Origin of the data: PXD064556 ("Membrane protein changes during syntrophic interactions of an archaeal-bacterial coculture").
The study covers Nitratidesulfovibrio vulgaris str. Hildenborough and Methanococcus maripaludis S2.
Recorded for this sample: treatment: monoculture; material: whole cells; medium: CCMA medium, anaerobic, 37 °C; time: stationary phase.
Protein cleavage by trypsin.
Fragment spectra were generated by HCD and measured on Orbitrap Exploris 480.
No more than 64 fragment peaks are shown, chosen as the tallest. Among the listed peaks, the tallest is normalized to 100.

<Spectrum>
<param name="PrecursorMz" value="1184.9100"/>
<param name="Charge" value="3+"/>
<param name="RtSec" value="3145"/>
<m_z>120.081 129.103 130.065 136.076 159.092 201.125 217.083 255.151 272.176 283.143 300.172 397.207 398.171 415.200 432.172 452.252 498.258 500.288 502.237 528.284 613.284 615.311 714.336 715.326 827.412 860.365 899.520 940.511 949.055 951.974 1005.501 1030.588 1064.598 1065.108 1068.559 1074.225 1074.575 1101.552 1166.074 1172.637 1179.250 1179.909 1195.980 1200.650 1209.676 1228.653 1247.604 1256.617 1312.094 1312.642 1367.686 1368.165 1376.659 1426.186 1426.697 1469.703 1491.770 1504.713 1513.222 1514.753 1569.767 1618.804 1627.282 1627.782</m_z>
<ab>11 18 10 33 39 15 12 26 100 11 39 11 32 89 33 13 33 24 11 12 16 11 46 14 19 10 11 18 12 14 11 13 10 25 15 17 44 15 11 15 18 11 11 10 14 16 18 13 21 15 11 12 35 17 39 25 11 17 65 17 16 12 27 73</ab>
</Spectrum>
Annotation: 397.207 is y(3); 498.258 is y(4); 613.284 is y(5); 714.336 is y(6); 827.412 is y(7); 940.511 is y(8); 1256.617 is y(11); 1426.697 is y(13); 1627.782 is y(15); 951.974 is y(17)^2; 1101.552 is y(20)^2; 1166.074 is y(21)^2; 1247.604 is y(22)^2; 1376.659 is y(24)^2; 1426.186 is y(25)^2; 1469.703 is y(26)^2; 1513.222 is y(27)^2; 1569.767 is y(28)^2; 1627.282 is y(29)^2; 300.172 is b(2); 415.200 is b(3); 528.284 is b(4); 615.311 is b(5); 129.103 is y(1)-H2O; 1368.165 is y(24)-NH3^2; 1504.713 is y(27)-NH3^2; 272.176 is a(2); 500.288 is a(4); 1179.250 is prec-NH3^3; 201.125 is int IS; 217.083 is int TD; 120.081 is immonium F; 136.076 is immonium Y; 159.092 is immonium W
Possible sequences:
- WLDISSVEEYEDAIFKNSGLSNDIITDTYSK [99%]
PTMs: none | Calculated monoisotopic mass: 3551.6832 Da | Intensity explained: 67% | Bond coverage: 19 of 30 | Protein match: GH3 auxin-responsive promoter (MMP0458, Q6M015) | Taxon: Methanococcus maripaludis | Measured neutral mass: 3551.708 Da | Residues whose order the peaks leave open: W1-L2, D12-I14, F15-K16, N17-S18, G19-L20, S21-D23, Y29-K31